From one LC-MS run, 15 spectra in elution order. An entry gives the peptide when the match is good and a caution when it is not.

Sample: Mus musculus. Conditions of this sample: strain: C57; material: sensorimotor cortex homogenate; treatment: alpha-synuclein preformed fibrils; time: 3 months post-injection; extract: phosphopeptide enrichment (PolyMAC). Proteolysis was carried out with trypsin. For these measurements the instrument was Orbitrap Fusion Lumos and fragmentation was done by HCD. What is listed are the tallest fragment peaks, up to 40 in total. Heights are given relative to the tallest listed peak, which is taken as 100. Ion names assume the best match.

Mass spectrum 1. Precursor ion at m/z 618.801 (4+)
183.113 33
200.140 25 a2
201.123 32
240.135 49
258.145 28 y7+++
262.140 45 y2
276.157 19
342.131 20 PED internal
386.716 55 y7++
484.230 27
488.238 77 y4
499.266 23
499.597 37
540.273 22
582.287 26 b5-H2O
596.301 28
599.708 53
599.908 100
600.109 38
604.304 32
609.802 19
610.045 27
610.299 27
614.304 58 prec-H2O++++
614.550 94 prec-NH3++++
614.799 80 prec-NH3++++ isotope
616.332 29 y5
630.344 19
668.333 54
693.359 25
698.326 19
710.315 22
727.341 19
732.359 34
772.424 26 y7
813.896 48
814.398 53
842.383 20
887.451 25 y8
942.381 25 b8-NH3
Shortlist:
1) QVEKN(+0.98)DEDQKIEQDGVKPEDK | 60%
2) Q(+0.98)VEKNDEDQKIEQDGVKPEDK | 5%
3) QVEKNDEDQ(+0.98)KIEQDGVKPEDK | 5%
4) QVEKNDEDQKIEQDGVKPEDK picked at isotope +1 | 5%

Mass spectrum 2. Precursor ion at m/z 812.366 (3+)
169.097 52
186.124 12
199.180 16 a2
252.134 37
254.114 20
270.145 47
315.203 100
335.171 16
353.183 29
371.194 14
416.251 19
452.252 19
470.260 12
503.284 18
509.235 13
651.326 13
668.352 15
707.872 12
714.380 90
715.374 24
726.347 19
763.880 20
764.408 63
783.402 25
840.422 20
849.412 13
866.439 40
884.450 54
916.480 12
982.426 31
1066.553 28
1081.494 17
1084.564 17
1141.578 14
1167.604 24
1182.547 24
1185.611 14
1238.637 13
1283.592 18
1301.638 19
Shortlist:
1) ILLVDSPGMGDGEDEQQ(+0.98)EEGTSK | 10%
2) ILLVDSPGMGDGEDEQ(+0.98)QEEGTSK | 10%
3) ILLVDSPGMGDGEDEQQEEGTSK picked at isotope +1 | 5%
4) ESRHQQESDFSGAYSDADLHR | 5%

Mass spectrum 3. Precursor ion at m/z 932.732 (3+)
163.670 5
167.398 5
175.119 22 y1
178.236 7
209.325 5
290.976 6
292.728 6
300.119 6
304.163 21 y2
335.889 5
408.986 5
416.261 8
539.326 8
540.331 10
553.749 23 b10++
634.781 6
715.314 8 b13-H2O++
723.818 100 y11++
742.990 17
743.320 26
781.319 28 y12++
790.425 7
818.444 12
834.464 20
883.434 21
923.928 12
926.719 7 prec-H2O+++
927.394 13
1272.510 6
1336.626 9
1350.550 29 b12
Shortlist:
1) IPDEN(+0.98)GHDRAEDPQDEQERMEER | 60%

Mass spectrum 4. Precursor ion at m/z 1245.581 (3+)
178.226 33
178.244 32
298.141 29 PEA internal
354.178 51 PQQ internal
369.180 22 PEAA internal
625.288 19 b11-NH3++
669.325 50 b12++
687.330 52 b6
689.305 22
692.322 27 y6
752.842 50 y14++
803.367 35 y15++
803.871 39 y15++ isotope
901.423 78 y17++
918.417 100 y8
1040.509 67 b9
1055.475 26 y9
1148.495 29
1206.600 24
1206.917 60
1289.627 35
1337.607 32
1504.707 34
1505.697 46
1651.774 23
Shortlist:
1) KAQEETPQQPEAAAAVTT(+79.97)PVTPAGHSHPETNSNEK picked at isotope +2 | 70%
2) KAQEETPQQPEAAAAVT(+79.97)TPVTPAGHSHPETNSNEK picked at isotope +2 | 20%
The site of the modification is ambiguous.

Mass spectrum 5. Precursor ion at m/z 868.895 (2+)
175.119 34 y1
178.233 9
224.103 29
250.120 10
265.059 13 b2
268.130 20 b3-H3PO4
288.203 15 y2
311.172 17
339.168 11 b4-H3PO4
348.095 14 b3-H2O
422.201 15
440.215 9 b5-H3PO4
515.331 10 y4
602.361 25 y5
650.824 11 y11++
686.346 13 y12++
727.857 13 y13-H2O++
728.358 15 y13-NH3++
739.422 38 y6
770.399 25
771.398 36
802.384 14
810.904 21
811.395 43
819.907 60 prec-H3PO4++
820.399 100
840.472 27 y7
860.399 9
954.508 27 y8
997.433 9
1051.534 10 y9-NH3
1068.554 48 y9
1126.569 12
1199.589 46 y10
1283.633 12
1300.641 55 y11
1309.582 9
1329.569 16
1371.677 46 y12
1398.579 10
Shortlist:
1) S(+79.97)PTATMNNTHSNILR | 85%
2) SPT(+79.97)ATMNNTHSNILR | 10%
The site of the modification is ambiguous.

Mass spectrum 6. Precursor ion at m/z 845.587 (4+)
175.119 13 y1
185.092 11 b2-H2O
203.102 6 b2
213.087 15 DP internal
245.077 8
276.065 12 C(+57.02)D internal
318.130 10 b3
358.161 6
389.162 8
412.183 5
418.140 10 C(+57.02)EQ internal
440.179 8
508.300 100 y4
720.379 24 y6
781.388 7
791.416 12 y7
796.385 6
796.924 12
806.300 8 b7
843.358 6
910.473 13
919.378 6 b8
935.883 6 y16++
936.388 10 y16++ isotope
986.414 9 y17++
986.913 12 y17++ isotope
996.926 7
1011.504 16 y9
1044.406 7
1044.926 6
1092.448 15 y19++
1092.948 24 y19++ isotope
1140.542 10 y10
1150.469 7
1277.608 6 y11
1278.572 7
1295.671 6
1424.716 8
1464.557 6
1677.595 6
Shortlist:
1) TTDAC(+57.02)EQLC(+57.02)DPDTGEC(+57.02)SC(+57.02)HEGYAPDPVHR picked at isotope +2 | 99%

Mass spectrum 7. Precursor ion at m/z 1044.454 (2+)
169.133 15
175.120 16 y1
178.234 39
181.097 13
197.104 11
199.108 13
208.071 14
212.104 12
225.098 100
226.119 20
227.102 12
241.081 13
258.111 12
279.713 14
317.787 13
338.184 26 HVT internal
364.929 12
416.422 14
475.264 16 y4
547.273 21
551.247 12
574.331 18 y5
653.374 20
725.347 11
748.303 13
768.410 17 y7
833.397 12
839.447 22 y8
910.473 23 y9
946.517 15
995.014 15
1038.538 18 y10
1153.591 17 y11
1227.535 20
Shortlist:
1) IGDT(+79.97)PNQEDQAAGHVTQAR | 90%

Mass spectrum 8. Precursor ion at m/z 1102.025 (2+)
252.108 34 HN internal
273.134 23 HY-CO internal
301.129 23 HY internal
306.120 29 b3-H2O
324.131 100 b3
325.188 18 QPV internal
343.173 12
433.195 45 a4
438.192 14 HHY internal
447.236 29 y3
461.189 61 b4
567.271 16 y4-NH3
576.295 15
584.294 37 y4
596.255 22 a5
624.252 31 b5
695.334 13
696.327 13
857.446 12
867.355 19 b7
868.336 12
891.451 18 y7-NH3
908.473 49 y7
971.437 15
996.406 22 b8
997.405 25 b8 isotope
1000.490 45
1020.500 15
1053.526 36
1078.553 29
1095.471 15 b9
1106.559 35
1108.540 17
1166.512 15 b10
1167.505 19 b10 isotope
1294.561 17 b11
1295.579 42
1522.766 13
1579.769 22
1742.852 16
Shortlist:
1) DAHHYGWEVAQPVQHNWK picked at isotope +1 | 35%
2) DAHHYGWEVAQ(+0.98)PVQHNWK | 35%
3) DAHHYGWEVAQPVQ(+0.98)HNWK | 25%
Either deamidation, or the instrument picked a heavier isotope.

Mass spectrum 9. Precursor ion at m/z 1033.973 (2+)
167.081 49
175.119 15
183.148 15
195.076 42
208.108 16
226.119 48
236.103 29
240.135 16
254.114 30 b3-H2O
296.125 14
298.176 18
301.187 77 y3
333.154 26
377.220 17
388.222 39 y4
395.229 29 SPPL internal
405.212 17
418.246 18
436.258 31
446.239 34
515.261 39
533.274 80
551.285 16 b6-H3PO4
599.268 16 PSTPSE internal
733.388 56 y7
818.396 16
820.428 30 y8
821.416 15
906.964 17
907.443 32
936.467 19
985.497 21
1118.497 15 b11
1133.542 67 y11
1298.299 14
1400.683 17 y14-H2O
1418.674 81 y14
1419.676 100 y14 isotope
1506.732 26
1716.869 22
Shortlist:
1) SSPPLS(+79.97)PSTPSESPTFSPGK | 40%
2) SS(+79.97)PPLSPSTPSESPTFSPGK | 25%
3) S(+79.97)SPPLSPSTPSESPTFSPGK | 20%
The site of the modification is ambiguous.

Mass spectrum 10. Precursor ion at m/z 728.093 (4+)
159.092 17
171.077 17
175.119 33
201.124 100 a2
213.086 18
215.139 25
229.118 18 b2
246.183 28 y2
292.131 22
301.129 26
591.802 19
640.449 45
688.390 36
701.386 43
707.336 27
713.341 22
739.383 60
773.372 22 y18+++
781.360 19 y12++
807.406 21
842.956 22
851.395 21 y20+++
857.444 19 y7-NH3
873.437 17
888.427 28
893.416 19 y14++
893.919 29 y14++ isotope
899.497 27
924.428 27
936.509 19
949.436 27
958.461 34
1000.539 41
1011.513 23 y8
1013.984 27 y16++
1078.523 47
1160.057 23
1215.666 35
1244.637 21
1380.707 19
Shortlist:
1) DLQSFYQLQSHYEEEHLEDRDVK picked at isotope +1 | 70%

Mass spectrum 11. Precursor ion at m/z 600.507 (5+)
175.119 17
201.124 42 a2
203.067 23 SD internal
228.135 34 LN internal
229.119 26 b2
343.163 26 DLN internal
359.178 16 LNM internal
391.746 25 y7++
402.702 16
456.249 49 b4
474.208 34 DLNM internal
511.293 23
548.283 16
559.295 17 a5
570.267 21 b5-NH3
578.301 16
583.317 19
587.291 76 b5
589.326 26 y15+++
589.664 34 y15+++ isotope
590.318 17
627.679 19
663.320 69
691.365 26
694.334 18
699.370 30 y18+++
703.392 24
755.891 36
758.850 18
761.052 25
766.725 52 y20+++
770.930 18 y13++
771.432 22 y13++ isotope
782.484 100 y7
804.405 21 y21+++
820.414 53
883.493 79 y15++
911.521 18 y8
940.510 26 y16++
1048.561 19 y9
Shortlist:
1) LDLNMLSDSENPQHLELHEPPKVVDK picked at isotope +1 | 90%

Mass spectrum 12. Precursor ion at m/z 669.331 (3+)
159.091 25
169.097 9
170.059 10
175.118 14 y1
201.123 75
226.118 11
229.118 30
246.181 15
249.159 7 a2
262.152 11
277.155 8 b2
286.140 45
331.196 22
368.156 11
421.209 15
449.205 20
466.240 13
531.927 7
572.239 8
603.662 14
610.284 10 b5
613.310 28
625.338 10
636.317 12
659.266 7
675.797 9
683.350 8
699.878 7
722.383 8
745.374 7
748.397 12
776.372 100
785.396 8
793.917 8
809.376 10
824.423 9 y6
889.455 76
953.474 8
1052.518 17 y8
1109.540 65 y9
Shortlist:
1) YIGFETANGDIFIC(+57.02)TQR picked at isotope +1 | 55%
2) YIGFETAN(+0.98)GDIFIC(+57.02)TQR | 10%
3) GRGPC(+57.02)PPSTGGTGEHRGLGR | 5%

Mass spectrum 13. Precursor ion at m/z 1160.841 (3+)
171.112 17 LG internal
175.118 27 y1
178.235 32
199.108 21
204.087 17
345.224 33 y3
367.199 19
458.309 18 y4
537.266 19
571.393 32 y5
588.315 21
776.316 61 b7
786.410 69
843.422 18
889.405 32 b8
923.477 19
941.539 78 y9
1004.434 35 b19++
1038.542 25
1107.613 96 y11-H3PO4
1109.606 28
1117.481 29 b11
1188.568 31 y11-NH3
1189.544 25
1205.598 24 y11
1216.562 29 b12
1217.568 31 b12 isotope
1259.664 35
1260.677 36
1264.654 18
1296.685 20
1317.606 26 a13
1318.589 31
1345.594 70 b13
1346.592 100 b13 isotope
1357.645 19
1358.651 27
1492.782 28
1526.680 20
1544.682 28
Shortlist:
1) RDTSSNDINGGVEPT(+79.97)PSTVST(+79.97)PS(+79.97)PSADLLGLR | 30%
2) RDTSSNDINGGVEPTPS(+79.97)TVST(+79.97)PS(+79.97)PSADLLGLR | 10%
3) RDTSSNDINGGVEPT(+79.97)PSTVS(+79.97)TPS(+79.97)PSADLLGLR | 10%
4) RDTSSNDINGGVEPTPSTVS(+79.97)T(+79.97)PS(+79.97)PSADLLGLR | 10%
The site of the modification is ambiguous.

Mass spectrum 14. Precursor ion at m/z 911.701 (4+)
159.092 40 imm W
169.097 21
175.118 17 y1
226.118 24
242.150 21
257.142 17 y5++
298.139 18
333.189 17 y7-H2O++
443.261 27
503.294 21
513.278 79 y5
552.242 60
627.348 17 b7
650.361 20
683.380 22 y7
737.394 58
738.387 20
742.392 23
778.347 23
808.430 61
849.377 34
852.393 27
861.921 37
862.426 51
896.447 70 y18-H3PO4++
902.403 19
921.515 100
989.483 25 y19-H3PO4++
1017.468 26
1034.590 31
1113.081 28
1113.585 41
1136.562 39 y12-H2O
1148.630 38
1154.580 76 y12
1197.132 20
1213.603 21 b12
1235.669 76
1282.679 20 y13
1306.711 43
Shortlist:
1) TAGAQVVLTDQELQLWPS(+79.97)DLDKPSASEGLPPGSR picked at isotope +1 | 75%
2) TAGAQVVLTDQELQLWPSDLDKPSAS(+79.97)EGLPPGSR picked at isotope +1 | 5%
The site of the modification is ambiguous.

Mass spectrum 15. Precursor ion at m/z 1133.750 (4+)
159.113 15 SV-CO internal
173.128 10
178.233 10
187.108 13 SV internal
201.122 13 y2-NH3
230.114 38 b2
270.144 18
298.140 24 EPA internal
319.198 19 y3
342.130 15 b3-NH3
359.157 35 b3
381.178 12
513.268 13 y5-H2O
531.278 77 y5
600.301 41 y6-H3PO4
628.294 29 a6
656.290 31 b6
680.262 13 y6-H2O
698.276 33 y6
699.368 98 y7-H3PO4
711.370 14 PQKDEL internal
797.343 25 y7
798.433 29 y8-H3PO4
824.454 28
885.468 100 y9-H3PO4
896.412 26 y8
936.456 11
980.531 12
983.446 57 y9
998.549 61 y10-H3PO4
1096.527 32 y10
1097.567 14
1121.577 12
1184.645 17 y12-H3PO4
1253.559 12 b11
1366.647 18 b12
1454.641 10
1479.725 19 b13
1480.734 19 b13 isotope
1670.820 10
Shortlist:
1) TQEPAEPQKDELLGFTDQS(+79.97)FS(+79.97)PEDAESLSVLSVVS(+79.97)PDTAK | 30%
2) TQEPAEPQKDELLGFTDQSFS(+79.97)PEDAES(+79.97)LSVLSVVS(+79.97)PDTAK | 20%
3) TQEPAEPQKDELLGFT(+79.97)DQSFS(+79.97)PEDAESLSVLSVVS(+79.97)PDTAK | 20%
4) TQEPAEPQKDELLGFTDQS(+79.97)FSPEDAES(+79.97)LSVLSVVS(+79.97)PDTAK | 5%
The site of the modification is ambiguous.